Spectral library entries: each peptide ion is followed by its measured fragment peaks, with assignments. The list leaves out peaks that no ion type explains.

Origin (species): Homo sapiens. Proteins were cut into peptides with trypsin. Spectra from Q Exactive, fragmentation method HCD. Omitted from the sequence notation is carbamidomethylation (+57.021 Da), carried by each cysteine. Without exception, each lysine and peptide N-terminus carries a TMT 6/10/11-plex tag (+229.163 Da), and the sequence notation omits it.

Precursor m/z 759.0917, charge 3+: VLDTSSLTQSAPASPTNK
* [141.102, 14%] <AP-28 internal>
* [169.097, 19%] <AP internal>
* [199.108, 12%] <PT internal>
* [215.139, 4%] <LT internal>
* [230.113, 11%] <TQ internal>
* [230.170, 95%] <cleaved tag>
* [238.118, 3%] <SAP-18 internal>
* [256.129, 18%] <SAP internal>
* [301.244, 8%] <a1>
* [329.238, 18%] <b1>
* [344.713, 16%] <y4^2+>
* [376.276, 49%] <y1>
* [379.223, 11%] <y5-18^2+>
* [388.229, 8%] <y5^2+>
* [442.324, 11%] <b2>
* [472.273, 13%] <y7^2+>
* [490.318, 28%] <y2>
* [539.340, 13%] <b3-18>
* [557.350, 46%] <b3>
* [591.368, 23%] <y3>
* [658.396, 14%] <b4>
* [688.419, 85%] <y4>
* [727.419, 19%] <b5-18>
* [745.432, 28%] <b5>
* [775.451, 41%] <y5>
* [804.467, 5%] <a6>
* [814.450, 62%] <b6-18>
* [832.461, 67%] <b6>
* [846.486, 13%] <y6>
* [917.551, 10%] <a7>
* [927.534, 24%] <b7-18>
* [943.541, 100%] <y7>
* [945.544, 37%] <b7>
* [1014.575, 4%] <y8>
* [1028.580, 13%] <b8-18>
* [1046.594, 13%] <b8>
* [1101.610, 10%] <y9>
* [1243.666, 4%] <b10-18>
* [1261.682, 4%] <b10>
* [1314.704, 9%] <b11-18>
ID confidence: very high

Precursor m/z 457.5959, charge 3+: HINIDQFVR
* [120.081, 7%] <immonium F>
* [158.092, 6%] <y1-17>
* [175.119, 23%] <y1>
* [184.118, 9%] <b1^2+>
* [200.139, 5%] <IN-28 internal>
* [219.149, 5%] <FV-28 internal>
* [228.134, 3%] <IN internal>
* [230.170, 40%] <cleaved tag>
* [240.660, 2%] <b2^2+>
* [244.092, 11%] <DQ internal>
* [247.143, 1%] <FV internal>
* [248.139, 3%] <QF-28 internal>
* [257.160, 8%] <y2-17>
* [274.187, 7%] <y2>
* [276.134, 1%] <QF internal>
* [297.682, 23%] <b3^2+>
* [339.234, 20%] <a1>
* [354.224, 1%] <b4^2+>
* [367.229, 100%] <b1>
* [391.161, 4%] <DQF internal>
* [403.224, 3%] <b5-17^2+>
* [404.230, 5%] <y3-17>
* [411.737, 2%] <b5^2+>
* [421.256, 11%] <y3>
* [452.318, 4%] <a2>
* [480.313, 21%] <b2>
* [531.302, 5%] <y4-18>
* [532.288, 14%] <y4-17>
* [549.314, 28%] <y4>
* [566.361, 3%] <a3>
* [594.355, 17%] <b3>
* [647.315, 3%] <y5-17>
* [664.342, 20%] <y5>
* [777.423, 5%] <y6>
* [822.465, 1%] <b5>
* [891.466, 5%] <y7>
ID confidence: very high

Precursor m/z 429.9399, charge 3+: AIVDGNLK
* [145.061, 1%] <DG-28 internal>
* [172.071, 3%] <GN internal>
* [173.055, 1%] <DG internal>
* [215.102, 4%] <VD internal>
* [230.170, 45%] <cleaved tag>
* [273.212, 14%] <a1>
* [301.207, 60%] <b1>
* [359.250, 3%] <y1-17>
* [376.276, 100%] <y1>
* [386.297, 22%] <a2>
* [414.291, 86%] <b2>
* [485.365, 6%] <a3>
* [489.360, 19%] <y2>
* [513.360, 26%] <b3>
* [586.377, 7%] <y3-17>
* [603.402, 1%] <y3>
* [628.387, 23%] <b4>
* [643.397, 8%] <y4-17>
* [685.408, 12%] <b5>
* [758.426, 6%] <y5-17>
* [771.456, 6%] <a6>
* [781.440, 3%] <b6-18>
* [782.430, 1%] <b6-17>
* [799.451, 12%] <b6>
ID confidence: very high

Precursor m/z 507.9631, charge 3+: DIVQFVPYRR
* [120.081, 68%] <immonium F>
* [136.076, 13%] <immonium Y>
* [157.108, 5%] <y1-18>
* [158.092, 8%] <y1-17>
* [175.119, 73%] <y1>
* [228.134, 3%] <VQ internal>
* [230.170, 63%] <cleaved tag>
* [233.128, 8%] <PY-28 internal>
* [261.123, 7%] <PY internal>
* [287.658, 12%] <y4-17^2+>
* [296.171, 28%] <y4^2+>
* [345.197, 52%] <b1>
* [375.202, 8%] <VQF internal>
* [393.233, 21%] <y9^3+>
* [417.224, 19%] <PYR internal>
* [430.286, 25%] <a2>
* [458.281, 90%] <b2>
* [477.257, 3%] <y3-17>
* [529.357, 9%] <a3>
* [532.802, 5%] <y8^2+>
* [533.305, 5%] <y8^2+ isotope>
* [557.349, 100%] <b3>
* [573.322, 4%] <y4-18>
* [574.308, 52%] <y4-17>
* [589.346, 13%] <y9^2+>
* [591.336, 54%] <y4>
* [657.412, 15%] <a4>
* [673.384, 9%] <y5-17>
* [685.408, 95%] <b4>
* [690.403, 5%] <y5>
* [804.480, 9%] <a5>
* [820.446, 7%] <y6-17>
* [832.477, 29%] <b5>
* [837.470, 6%] <y6>
* [948.505, 3%] <y7-17>
* [965.530, 3%] <y7>
* [1047.572, 3%] <y8-17>
ID confidence: very high

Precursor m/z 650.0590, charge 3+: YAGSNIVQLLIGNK
* [199.181, 4%] <LL-28 internal>
* [214.155, 5%] <QL-28 internal>
* [227.175, 2%] <LL internal>
* [228.134, 11%] <NI internal>
* [230.170, 29%] <cleaved tag>
* [242.150, 4%] <QL internal>
* [341.218, 2%] <IVQ internal>
* [355.234, 3%] <QLL internal>
* [365.239, 2%] <a1>
* [376.276, 15%] <y1>
* [393.233, 5%] <b1>
* [464.271, 5%] <b2>
* [473.292, 2%] <y2-17>
* [490.319, 16%] <y2>
* [521.292, 6%] <b3>
* [530.314, 4%] <y3-17>
* [547.340, 75%] <y3>
* [590.313, 3%] <b4-18>
* [608.324, 8%] <b4>
* [643.397, 2%] <y4-17>
* [660.425, 41%] <y4>
* [694.371, 4%] <a5>
* [704.355, 4%] <b5-18>
* [722.367, 100%] <b5>
* [773.508, 14%] <y5>
* [807.457, 12%] <a6>
* [835.451, 63%] <b6>
* [886.593, 4%] <y6>
* [906.526, 1%] <a7>
* [934.520, 27%] <b7>
* [1014.649, 3%] <y7>
* [1034.583, 2%] <a8>
* [1062.578, 16%] <b8>
* [1175.663, 2%] <b9>
ID confidence: very high